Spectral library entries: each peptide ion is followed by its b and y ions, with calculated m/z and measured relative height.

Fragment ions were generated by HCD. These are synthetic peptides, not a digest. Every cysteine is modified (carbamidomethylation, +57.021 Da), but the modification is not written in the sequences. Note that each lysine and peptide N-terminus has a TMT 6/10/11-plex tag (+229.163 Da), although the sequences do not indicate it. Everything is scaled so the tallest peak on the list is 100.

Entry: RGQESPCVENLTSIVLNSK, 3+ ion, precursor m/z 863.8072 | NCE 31
(345.721, 2) y(4)(2+),
(350.701, 5) b(4)(2+),
(376.276, 31) y(1),
(463.308, 31) y(2),
(522.758, 12) b(7)(2+),
(572.293, 10) b(8)(2+),
(577.351, 86) y(3),
(636.814, 31) b(9)(2+),
(690.435, 100) y(4),
(693.835, 71) b(10)(2+),
(700.394, 7) b(4),
(750.377, 64) b(11)(2+),
(787.426, 12) b(5),
(789.503, 90) y(5),
(800.901, 50) b(12)(2+),
(844.417, 67) b(13)(2+),
(900.959, 74) b(14)(2+),
(902.587, 21) y(6),
(950.493, 76) b(15)(2+),
(989.619, 43) y(7),
(1007.035, 31) b(16)(2+),
(1044.509, 2) b(7),
(1064.057, 12) b(17)(2+),
(1090.667, 45) y(8),
(1107.573, 12) b(18)(2+),
(1143.578, 5) b(8),
(1203.751, 7) y(9),
(1272.620, 7) b(9),
(1317.794, 7) y(10),
(1386.663, 5) b(10),
(1446.837, 5) y(11),
(1499.747, 5) b(11),
(1600.795, 2) b(12)

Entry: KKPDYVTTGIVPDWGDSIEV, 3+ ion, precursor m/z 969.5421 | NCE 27
(247.129, 2) y(2),
(578.886, 7) b(4)(2+),
(709.952, 2) b(6)(2+),
(760.476, 3) b(7)(2+),
(805.373, 1) y(7),
(811.000, 2) b(8)(2+),
(839.511, 6) b(9)(2+),
(896.053, 30) b(10)(2+),
(945.587, 100) b(11)(2+),
(1017.452, 8) y(9),
(1051.627, 13) b(13)(2+),
(1144.667, 3) b(14)(2+),
(1173.177, 2) b(15)(2+),
(1230.691, 3) b(16)(2+),
(1274.207, 5) b(17)(2+),
(1330.749, 3) b(18)(2+)

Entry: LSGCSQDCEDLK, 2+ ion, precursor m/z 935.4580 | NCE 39
(343.254, 63) b(1),
(376.276, 66) y(1),
(430.286, 42) b(2),
(487.308, 26) b(3),
(489.360, 100) y(2),
(604.387, 16) y(3),
(647.338, 30) b(4),
(733.429, 8) y(4),
(734.370, 12) b(5),
(862.429, 9) b(6),
(893.460, 16) y(5),
(977.456, 31) b(7),
(1008.487, 9) y(6),
(1137.487, 6) b(8),
(1223.578, 5) y(8),
(1266.529, 7) b(9),
(1381.556, 15) b(10)

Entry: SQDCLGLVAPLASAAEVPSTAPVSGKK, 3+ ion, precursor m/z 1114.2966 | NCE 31
(376.276, 10) y(1),
(395.781, 1) y(3)(2+),
(439.297, 1) y(4)(2+),
(537.358, 13) y(6)(2+),
(560.288, 7) b(3),
(572.876, 3) y(7)(2+),
(623.400, 4) y(8)(2+),
(715.443, 71) y(10)(2+),
(720.318, 2) b(4),
(764.977, 14) y(11)(2+),
(790.555, 3) y(3),
(829.498, 3) y(12)(2+),
(833.402, 7) b(5),
(865.017, 4) y(13)(2+),
(877.587, 6) y(4),
(890.424, 9) b(6),
(900.535, 2) y(14)(2+),
(944.051, 3) y(15)(2+),
(1003.508, 20) b(7),
(1073.708, 32) y(6),
(1084.638, 10) y(18)(2+),
(1102.576, 53) b(8),
(1120.157, 5) y(19)(2+),
(1144.745, 7) y(7),
(1169.691, 2) y(20)(2+),
(1173.614, 95) b(9),
(1245.793, 5) y(8),
(1270.666, 3) b(10),
(1332.825, 6) y(9),
(1383.750, 7) b(11),
(1429.878, 100) y(10),
(1454.787, 6) b(12),
(1528.946, 8) y(11),
(1541.819, 2) b(13),
(1657.989, 3) y(12),
(1729.026, 2) y(13),
(1812.936, 3) b(16),
(1912.005, 6) b(17)

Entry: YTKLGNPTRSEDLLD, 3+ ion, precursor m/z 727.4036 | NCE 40
(134.045, 10) y(1),
(247.129, 26) y(2),
(393.234, 32) b(1),
(426.273, 35) b(3)(2+),
(482.815, 16) b(4)(2+),
(494.281, 16) b(2),
(511.326, 29) b(5)(2+),
(568.347, 100) b(6)(2+),
(616.874, 6) b(7)(2+),
(667.398, 26) b(8)(2+),
(843.965, 6) y(13)(2+),
(894.489, 13) y(14)(2+),
(910.999, 94) b(12)(2+),
(948.463, 6) y(8),
(967.541, 16) b(13)(2+),
(1045.516, 23) y(9),
(1135.688, 6) b(6),
(1159.559, 6) y(10),
(1216.580, 16) y(11),
(1329.664, 10) y(12)

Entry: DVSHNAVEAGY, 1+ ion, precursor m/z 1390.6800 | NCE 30
(345.197, 23) b(1),
(444.266, 27) b(2),
(531.298, 40) b(3),
(668.357, 53) b(4),
(782.399, 89) b(5),
(853.437, 100) b(6),
(860.390, 13) y(8),
(947.422, 6) y(9),
(952.505, 70) b(7),
(1046.490, 5) y(10),
(1081.548, 62) b(8),
(1152.585, 31) b(9),
(1209.606, 12) b(10)

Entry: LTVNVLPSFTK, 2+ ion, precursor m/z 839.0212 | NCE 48
(343.254, 98) b(1),
(376.276, 40) y(1),
(444.302, 90) b(2),
(477.323, 25) y(2),
(543.370, 38) b(3),
(624.392, 11) y(3),
(657.413, 100) b(4),
(711.424, 8) y(4),
(756.482, 19) b(5),
(808.477, 27) y(5),
(869.566, 4) b(6),
(921.561, 4) y(6)

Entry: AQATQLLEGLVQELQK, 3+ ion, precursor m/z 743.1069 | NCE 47
(301.207, 9) b(1),
(376.276, 42) y(1),
(429.266, 23) b(2),
(487.298, 12) y(6)(2+),
(500.303, 28) b(3),
(504.334, 32) y(2),
(601.351, 26) b(4),
(617.418, 24) y(3),
(729.409, 100) b(5),
(746.461, 14) y(4),
(842.493, 54) b(6),
(874.520, 9) y(5),
(955.577, 9) b(7),
(973.588, 4) y(6),
(1084.620, 6) b(8),
(1141.641, 10) b(9),
(1254.725, 1) b(10)

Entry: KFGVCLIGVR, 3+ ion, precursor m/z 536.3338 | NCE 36
(175.119, 58) y(1),
(274.187, 3) y(2),
(294.218, 18) b(1)(2+),
(331.209, 10) y(3),
(359.207, 9) y(6)(2+),
(367.752, 10) b(2)(2+),
(396.263, 21) b(3)(2+),
(444.293, 11) y(4),
(445.797, 22) b(4)(2+),
(525.812, 71) b(5)(2+),
(557.377, 9) y(5),
(582.354, 100) b(6)(2+),
(587.428, 2) b(1),
(638.896, 30) b(7)(2+),
(667.407, 54) b(8)(2+),
(716.941, 17) b(9)(2+),
(717.408, 33) y(6),
(816.476, 5) y(7),
(873.497, 17) y(8),
(1020.566, 22) y(9),
(1050.617, 2) b(5),
(1163.701, 5) b(6)

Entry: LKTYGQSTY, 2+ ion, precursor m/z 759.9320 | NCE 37
(182.081, 16) y(1),
(283.129, 12) y(2),
(343.254, 17) b(1),
(370.161, 2) y(3),
(482.815, 27) b(4)(2+),
(511.326, 37) b(5)(2+),
(575.355, 100) b(6)(2+),
(618.871, 60) b(7)(2+),
(669.395, 21) b(8)(2+),
(700.512, 14) b(2),
(801.560, 10) b(3),
(964.623, 10) b(4),
(1021.645, 12) b(5),
(1149.703, 11) b(6),
(1176.610, 9) y(8),
(1236.735, 3) b(7)

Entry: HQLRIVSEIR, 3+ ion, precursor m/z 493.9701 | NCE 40
(175.119, 75) y(1),
(184.118, 5) b(1)(2+),
(248.147, 18) b(2)(2+),
(288.203, 100) y(2),
(304.690, 4) b(3)(2+),
(367.229, 35) b(1),
(382.740, 21) b(4)(2+),
(417.246, 4) y(3),
(436.769, 1) y(7)(2+),
(439.282, 5) b(5)(2+),
(488.816, 9) b(6)(2+),
(495.288, 27) b(2),
(504.278, 27) y(4),
(532.332, 17) b(7)(2+),
(557.341, 8) y(9)(2+),
(596.854, 39) b(8)(2+),
(603.346, 29) y(5),
(608.372, 8) b(3),
(653.396, 7) b(9)(2+),
(716.430, 27) y(6),
(1192.700, 2) b(8)